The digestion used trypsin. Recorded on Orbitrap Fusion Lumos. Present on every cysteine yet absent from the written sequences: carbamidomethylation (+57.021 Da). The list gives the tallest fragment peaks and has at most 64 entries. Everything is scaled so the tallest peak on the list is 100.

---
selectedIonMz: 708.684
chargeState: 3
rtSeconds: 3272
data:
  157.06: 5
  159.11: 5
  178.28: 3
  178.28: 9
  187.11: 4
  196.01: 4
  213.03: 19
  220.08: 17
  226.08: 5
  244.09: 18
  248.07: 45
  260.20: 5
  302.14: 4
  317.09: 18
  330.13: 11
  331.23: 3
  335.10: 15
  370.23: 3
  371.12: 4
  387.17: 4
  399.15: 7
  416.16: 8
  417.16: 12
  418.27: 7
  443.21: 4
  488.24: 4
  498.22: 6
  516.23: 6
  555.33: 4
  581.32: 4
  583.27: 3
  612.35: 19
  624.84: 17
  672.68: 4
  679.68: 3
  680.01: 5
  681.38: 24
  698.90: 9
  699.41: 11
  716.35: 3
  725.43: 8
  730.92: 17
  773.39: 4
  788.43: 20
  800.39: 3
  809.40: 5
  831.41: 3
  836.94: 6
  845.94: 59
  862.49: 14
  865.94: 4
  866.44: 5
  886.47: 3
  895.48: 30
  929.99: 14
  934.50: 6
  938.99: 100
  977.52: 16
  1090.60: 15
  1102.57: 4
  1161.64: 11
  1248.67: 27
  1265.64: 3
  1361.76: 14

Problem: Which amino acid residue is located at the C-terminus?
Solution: The residue is lysine (K).

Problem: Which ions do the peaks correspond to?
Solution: 260.20: y2 | 331.23: y3 | 418.27: y4 | 555.33: y5 | 612.35: y6 | 725.43: y7 | 862.49: y8 | 977.52: y9 | 1090.60: y10 | 1161.64: y11 | 581.32: y11^2+ | 1248.67: y12 | 624.84: y12^2+ | 1361.76: y13 | 681.38: y13^2+ | 730.92: y14^2+ | 788.43: y15^2+ | 845.94: y16^2+ | 895.48: y17^2+ | 938.99: y18^2+ | 679.68: y19^3+ | 248.07: b2 | 335.10: b3 | 836.94: y16-H2O^2+ | 886.47: y17-H2O^2+ | 929.99: y18-H2O^2+ | 317.09: b3-H2O | 416.16: b4-H2O | 220.08: a2 | 159.11: int(SV-CO) | 187.11: int(SV) | 302.14: int(SVD) | 330.13: int(VDD) | 417.16: int(SVDD) | 443.21: int(DDVL) | 680.01: y19^3+ isotope

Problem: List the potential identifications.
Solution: SCSVDDVLSALDHIGHSALK
How sure: 0.99